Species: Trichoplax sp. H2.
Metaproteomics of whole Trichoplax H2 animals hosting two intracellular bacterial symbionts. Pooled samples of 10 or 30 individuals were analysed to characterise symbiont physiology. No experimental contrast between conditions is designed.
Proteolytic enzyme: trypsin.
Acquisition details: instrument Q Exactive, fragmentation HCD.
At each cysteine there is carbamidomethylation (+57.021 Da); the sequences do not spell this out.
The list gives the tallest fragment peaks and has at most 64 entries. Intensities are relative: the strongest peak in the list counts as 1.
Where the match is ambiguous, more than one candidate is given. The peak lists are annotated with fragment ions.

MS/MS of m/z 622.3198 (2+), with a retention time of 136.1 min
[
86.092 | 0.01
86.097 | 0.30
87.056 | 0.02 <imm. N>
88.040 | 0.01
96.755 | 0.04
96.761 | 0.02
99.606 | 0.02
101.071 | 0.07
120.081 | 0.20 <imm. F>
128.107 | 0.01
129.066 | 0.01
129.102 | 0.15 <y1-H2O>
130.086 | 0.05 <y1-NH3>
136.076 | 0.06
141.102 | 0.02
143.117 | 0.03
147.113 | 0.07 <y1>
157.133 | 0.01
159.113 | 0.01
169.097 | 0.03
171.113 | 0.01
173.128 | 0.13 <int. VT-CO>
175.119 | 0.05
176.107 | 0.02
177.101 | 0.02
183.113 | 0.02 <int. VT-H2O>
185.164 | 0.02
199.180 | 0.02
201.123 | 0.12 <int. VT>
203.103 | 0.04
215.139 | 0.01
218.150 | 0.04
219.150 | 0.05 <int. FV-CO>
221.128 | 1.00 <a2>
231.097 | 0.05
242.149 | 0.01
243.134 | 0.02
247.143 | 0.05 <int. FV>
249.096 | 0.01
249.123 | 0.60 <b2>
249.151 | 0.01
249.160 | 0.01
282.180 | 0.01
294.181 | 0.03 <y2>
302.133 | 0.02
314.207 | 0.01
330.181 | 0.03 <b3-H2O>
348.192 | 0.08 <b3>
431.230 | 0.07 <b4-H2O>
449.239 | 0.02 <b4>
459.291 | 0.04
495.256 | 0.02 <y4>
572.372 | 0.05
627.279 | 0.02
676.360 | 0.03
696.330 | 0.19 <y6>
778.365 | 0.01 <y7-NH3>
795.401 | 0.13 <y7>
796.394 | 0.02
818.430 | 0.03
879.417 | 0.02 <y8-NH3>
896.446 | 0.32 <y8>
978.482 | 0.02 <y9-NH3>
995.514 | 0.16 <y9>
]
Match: TFVTVSNNSFK (prob. 0.99)
PTMs: none; Elemental formula: C56H86N14O18; Calculated mass: 1242.6245 Da; Mass error: +0.5 ppm; Matched intensity: 74%; Bonds covered: 7 of 10; Measured neutral mass: 1242.625 Da